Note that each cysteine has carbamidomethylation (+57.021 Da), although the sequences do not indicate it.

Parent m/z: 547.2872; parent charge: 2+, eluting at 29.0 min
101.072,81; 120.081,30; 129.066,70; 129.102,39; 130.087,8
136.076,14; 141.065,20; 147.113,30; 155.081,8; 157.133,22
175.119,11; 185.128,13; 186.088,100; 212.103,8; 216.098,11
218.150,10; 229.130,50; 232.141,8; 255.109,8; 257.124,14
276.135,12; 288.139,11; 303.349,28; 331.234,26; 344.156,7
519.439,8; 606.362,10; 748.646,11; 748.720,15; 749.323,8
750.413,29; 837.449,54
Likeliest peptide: GAGASGSFQLAK
Confidence in the match: very strong, 99%
Mods: none
Formula: C47H76N14O16
Bond coverage: 8 of 11
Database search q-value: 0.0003
Residues the ladder does not order: G1-A2, G6-S7, F8-Q9
Peak labels: 101.072 (a2) | 120.081 (F immonium) | 129.066 (b2) | 129.102 (y1-H2O) | 130.087 (y1-NH3) | 147.113 (y1) | 157.133 (internal LA-CO) | 185.128 (internal LA) | 186.088 (b3) | 216.098 (internal GAS) | 218.150 (y2) | 229.130 (a4) | 257.124 (b4) | 276.135 (internal FQ) | 331.234 (y3) | 344.156 (b5) | 606.362 (y5) | 750.413 (y7) | 837.449 (y8)

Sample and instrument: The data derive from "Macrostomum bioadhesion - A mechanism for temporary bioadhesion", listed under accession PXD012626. Origin (species): Macrostomum lignano. Conditions of this sample: strain: DV1; material: tail tissue; extract: deglycosylated. Digestion enzyme: trypsin. MS instrument: Q Exactive | fragmentation: HCD.